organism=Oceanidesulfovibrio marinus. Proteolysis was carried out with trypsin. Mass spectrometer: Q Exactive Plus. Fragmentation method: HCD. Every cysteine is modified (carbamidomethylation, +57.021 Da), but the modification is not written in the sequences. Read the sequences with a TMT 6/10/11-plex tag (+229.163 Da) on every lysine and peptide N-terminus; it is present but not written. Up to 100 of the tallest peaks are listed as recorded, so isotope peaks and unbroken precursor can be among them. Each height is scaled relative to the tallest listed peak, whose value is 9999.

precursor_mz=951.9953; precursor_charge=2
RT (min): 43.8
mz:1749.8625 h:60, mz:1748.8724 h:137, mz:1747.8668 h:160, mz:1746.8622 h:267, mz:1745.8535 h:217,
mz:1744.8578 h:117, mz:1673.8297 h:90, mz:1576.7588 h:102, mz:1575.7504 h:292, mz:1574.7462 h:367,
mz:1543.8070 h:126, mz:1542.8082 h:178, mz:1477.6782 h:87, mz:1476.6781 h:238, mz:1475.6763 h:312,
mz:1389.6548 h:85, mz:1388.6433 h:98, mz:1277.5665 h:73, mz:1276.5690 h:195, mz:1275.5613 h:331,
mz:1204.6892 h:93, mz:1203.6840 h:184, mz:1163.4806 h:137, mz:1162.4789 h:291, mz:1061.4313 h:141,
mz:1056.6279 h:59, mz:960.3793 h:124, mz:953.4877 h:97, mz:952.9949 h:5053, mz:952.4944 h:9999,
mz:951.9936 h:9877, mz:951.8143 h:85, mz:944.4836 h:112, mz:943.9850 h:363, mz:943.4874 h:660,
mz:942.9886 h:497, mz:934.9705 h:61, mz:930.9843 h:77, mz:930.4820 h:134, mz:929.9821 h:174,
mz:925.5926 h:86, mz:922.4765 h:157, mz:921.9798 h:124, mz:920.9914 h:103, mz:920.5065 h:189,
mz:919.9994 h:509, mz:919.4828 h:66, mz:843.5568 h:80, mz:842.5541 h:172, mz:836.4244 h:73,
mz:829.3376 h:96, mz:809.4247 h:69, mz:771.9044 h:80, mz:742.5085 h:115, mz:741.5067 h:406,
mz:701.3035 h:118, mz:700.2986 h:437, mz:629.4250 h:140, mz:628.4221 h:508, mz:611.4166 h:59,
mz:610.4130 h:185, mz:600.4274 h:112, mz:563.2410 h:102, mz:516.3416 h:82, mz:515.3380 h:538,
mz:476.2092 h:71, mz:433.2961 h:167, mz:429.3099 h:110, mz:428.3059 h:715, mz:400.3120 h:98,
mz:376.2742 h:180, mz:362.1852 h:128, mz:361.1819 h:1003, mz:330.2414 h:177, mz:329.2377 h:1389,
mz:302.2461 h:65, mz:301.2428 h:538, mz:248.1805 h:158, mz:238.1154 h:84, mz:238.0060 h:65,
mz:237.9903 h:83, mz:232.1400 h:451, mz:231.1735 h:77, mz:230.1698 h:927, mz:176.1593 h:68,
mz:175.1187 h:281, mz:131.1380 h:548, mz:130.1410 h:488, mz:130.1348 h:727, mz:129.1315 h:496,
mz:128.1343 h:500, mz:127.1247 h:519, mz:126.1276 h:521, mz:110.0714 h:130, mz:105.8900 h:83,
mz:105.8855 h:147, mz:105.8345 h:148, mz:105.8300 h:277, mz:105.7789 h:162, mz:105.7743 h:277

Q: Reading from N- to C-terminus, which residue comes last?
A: That is arginine (R).

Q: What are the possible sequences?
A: VVSILTTMEHSDEGR
Assignment confidence: 0.99

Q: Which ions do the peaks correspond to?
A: prec++ isotope (952.4944) | prec++ (951.9936) | prec++ 2nd isotope (952.9949) | b1 (329.2377) | y3 (361.1819) | intact tag (230.1698) | tag reporter (130.1348) | b2 (428.3059) | prec-NH3++ (943.4874) | tag reporter (131.1380) | b3 (515.3380) | a1 (301.2428) | tag reporter (126.1276) | tag reporter (127.1247) | b4 (628.4221) | tag reporter (128.1343) | prec-H2O++ (942.9886) | tag reporter (129.1315) | tag reporter (130.1410) | y2 (232.1400) | y6 (700.2986) | b5 (741.5067) | y14 (1574.7462) | prec-NH3++ isotope (943.9850) | y11 (1275.5613) | y13 (1475.6763) | y14 isotope (1575.7504) | y10 (1162.4789) | y1 (175.1187) | y13 isotope (1476.6781) | y11 isotope (1276.5690) | b4-H2O (610.4130) | b9 (1203.6840) | b12 (1542.8082) | b1 isotope (330.2414) | b6 (842.5541) | y9 (1061.4313) | b4 isotope (629.4250) | y10 isotope (1163.4806) | imm H (110.0714) | y3 isotope (362.1852) | b12 isotope (1543.8070) | y8 (960.3793) | y6 isotope (701.3035) | b5 isotope (742.5085) | a4 (600.4274) | prec-NH3++ 2nd isotope (944.4836) | b2 isotope (429.3099) | y5 (563.2410) | y14 2nd isotope (1576.7588) | a2 (400.3120) | y12 (1388.6433) | y7 (829.3376) | b9 isotope (1204.6892) | y13 2nd isotope (1477.6782) | b7-H2O (925.5926) | y12 isotope (1389.6548) | b3 isotope (516.3416) | b6 isotope (843.5568) | b12++ (771.9044) | intact tag isotope (231.1735) | b13++ (836.4244) | y11 2nd isotope (1277.5665) | y4 (476.2092) | a1 isotope (302.2461) | b4-H2O isotope (611.4166) | b8-H2O (1056.6279)

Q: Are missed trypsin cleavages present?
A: No, none.

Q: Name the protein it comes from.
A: CBS domain-containing protein (DQK91_10005, A0A6P1ZHV5), residues 170 to 184.